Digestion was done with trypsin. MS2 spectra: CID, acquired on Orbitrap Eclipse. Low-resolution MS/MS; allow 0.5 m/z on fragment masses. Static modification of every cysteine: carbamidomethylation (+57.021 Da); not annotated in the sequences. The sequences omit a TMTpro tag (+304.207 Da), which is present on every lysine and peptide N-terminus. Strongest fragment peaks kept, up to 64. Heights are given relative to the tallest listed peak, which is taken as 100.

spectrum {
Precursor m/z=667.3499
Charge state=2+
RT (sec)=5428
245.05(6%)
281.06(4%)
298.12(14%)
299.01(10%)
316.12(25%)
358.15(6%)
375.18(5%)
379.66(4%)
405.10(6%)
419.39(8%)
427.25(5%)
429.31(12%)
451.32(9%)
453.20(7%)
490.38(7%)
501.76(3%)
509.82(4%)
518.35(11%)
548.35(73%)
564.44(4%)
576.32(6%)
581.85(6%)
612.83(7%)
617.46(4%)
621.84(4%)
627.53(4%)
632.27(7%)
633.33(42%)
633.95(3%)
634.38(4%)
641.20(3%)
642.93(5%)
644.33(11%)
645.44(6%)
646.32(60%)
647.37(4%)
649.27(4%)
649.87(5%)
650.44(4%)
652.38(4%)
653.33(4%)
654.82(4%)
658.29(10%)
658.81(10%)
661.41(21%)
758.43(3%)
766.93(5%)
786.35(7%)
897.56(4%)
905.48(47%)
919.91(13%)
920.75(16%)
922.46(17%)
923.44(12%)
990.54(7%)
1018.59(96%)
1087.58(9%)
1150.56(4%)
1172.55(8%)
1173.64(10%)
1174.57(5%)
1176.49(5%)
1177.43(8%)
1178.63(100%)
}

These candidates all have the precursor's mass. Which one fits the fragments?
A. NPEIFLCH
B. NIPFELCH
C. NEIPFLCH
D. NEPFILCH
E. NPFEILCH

C, which is NEIPFLCH.

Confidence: 99%
Marked peaks:
mz,ion
298.12,y2-H2O
316.12,y2
419.39,b1
429.31,y3
548.35,b2
576.32,y4
633.33,a3
644.33,b3-NH3
645.44,b3-NH3 13C
658.29,p-H2O^2+
661.41,b3
758.43,b4
786.35,y6
905.48,b5
1018.59,b6
1178.63,b7